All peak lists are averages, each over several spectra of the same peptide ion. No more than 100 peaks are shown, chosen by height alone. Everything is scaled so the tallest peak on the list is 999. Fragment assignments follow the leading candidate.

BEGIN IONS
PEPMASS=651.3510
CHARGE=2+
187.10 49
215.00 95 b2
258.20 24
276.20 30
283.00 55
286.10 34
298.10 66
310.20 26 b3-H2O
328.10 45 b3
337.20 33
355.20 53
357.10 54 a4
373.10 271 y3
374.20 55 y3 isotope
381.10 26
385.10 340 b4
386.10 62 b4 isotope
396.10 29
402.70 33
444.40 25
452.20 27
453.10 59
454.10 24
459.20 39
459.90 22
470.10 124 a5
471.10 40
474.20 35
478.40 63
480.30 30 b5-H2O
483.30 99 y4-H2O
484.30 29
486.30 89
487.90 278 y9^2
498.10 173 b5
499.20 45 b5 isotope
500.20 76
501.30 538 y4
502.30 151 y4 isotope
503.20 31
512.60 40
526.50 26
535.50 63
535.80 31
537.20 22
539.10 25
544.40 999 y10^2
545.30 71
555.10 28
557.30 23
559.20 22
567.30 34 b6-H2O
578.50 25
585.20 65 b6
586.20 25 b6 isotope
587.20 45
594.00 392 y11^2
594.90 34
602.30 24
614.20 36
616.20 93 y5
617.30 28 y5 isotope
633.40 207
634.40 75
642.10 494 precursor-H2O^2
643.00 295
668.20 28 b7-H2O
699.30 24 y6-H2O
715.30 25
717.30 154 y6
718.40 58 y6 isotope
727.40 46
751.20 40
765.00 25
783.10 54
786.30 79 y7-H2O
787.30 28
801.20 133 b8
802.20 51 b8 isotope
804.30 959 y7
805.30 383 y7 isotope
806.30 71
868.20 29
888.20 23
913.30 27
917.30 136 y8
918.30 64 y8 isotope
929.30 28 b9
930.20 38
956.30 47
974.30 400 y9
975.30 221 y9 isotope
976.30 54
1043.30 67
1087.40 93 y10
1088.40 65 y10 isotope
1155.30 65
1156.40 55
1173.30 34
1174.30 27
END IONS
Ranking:
- DVLGISTDKPEK (confidence 0.99)
Matched intensity: 72%

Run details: Source species: Escherichia coli. Fragmentation | CID. Expect fragment mass errors of up to 0.5 m/z.